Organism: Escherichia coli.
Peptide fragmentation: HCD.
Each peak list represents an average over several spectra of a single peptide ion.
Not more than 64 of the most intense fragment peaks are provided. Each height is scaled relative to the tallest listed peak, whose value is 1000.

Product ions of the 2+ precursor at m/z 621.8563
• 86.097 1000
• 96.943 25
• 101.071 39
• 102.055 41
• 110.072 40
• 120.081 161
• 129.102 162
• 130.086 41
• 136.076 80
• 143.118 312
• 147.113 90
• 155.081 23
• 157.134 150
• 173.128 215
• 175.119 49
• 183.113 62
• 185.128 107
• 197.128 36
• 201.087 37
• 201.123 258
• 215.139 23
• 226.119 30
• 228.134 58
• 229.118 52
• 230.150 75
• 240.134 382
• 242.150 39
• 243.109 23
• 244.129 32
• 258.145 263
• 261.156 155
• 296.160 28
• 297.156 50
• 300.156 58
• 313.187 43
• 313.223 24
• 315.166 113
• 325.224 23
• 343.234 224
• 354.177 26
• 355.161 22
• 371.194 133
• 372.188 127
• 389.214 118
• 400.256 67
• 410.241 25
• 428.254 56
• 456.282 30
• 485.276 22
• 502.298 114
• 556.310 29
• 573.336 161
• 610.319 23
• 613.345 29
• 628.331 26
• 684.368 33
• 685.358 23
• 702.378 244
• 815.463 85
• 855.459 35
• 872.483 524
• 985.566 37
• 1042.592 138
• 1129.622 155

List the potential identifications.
{"ISGIGIEALQNK": 0.99}

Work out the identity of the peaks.
immonium L/I at 86.10; y(8) at 872.48; b(3)-H2O at 240.13; b(3) at 258.15; b(2) at 201.12; y(6) at 702.38; a(2) at 173.13; y(1)-H2O at 129.10; y(5) at 573.34; y(2) at 261.16; y(11) at 1129.62; int(AL-CO) at 157.13; y(10) at 1042.59; int(GIEA) at 371.19; y(3)-NH3 at 372.19; y(3) at 389.21; y(4) at 502.30; int(SGIG) at 315.17; int(AL) at 185.13; y(1) at 147.11; y(7) at 815.46; a(3) at 230.15; a(5) at 400.26; b(2)-H2O at 183.11; int(GIG) at 228.13; int(GIE) at 300.16; b(5) at 428.25; int(ALQ) at 313.19; y(1)-NH3 at 130.09; immonium E at 102.06; int(LQ) at 242.15; immonium Q at 101.07; y(9) at 985.57; int(EA) at 201.09; y(8)-NH3 at 855.46; y(6)-H2O at 684.37; y(2)-NH3 at 244.13; prec-NH3²⁺ at 613.35; y(5)-NH3 at 556.31; b(5)-H2O at 410.24; y(6)-NH3 at 685.36; int(QN) at 243.11; y(4)-NH3 at 485.28

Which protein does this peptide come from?
PTS system galactitol-specific EIIB component (gatB, P37188), residues 76 to 87.

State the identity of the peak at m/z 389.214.
m/z 389.214 is identified as y(3), representing the last 3 residues (QNK), charge 1+.

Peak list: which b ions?
b2, b3 and b5.

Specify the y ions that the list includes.
y1, y2, y3, y4, y5, y6, y7, y8, y9, y10 and y11.